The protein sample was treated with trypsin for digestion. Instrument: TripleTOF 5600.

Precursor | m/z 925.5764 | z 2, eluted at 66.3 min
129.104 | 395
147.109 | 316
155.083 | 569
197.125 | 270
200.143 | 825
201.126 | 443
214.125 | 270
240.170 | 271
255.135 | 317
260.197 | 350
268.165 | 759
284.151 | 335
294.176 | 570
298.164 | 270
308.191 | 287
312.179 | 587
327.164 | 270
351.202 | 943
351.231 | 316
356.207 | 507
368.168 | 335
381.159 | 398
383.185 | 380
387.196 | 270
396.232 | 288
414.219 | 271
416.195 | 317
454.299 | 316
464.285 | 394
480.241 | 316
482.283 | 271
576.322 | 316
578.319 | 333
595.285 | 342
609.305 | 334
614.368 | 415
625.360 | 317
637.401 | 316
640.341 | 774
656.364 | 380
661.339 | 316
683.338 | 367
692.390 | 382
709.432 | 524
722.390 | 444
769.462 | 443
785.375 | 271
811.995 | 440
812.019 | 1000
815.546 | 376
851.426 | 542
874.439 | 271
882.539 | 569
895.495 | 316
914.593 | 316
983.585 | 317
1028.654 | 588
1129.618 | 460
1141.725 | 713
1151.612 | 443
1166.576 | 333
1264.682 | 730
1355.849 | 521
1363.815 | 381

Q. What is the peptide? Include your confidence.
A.
#1 NIPGITLLNVSKLNILK | 0.99

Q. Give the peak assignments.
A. 129.10 is y1-H2O, 260.20 is y2, 268.17 is internal IPG, 454.30 is internal LNIL, 578.32 is b6-H2O, 692.39 is b7-NH3, 709.43 is b7, 812.02 is y15++, 815.55 is y7, 914.59 is y8, 1028.65 is y9, 1141.73 is y10, 1355.85 is y12, 1363.82 is b13

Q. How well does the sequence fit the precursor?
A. theoretical_mz=925.5773; error=-1.0 ppm.